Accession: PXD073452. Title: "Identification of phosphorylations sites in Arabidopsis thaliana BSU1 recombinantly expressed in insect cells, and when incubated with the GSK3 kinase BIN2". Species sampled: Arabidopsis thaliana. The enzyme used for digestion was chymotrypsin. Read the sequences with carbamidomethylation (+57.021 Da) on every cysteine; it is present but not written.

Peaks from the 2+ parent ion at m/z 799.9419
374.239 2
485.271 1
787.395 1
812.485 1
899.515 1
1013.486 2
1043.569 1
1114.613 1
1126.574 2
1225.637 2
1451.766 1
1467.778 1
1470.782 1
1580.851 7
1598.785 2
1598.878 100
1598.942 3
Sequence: KQEVAGSSPELVNKL (0.90)
Mods: none | Formula: C69H119N19O24 | Calculated mass: 1597.8675 Da | Share of listed intensity explained: 90% | Cleavages seen: 9 of 14 | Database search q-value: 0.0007 | Precursor neutral mass: 1597.869 Da | Residues whose order the peaks leave open: Q2-V4, G6-S7, P9-E10, N13-K14
Marked peaks: 374.239 (y3), 812.485 (y7), 899.515 (y8), 1043.569 (y10), 1114.613 (y11), 1470.782 (y14), 485.271 (b4), 787.395 (b8), 1013.486 (b10), 1126.574 (b11), 1225.637 (b12), 1467.778 (b14), 1598.878 (p)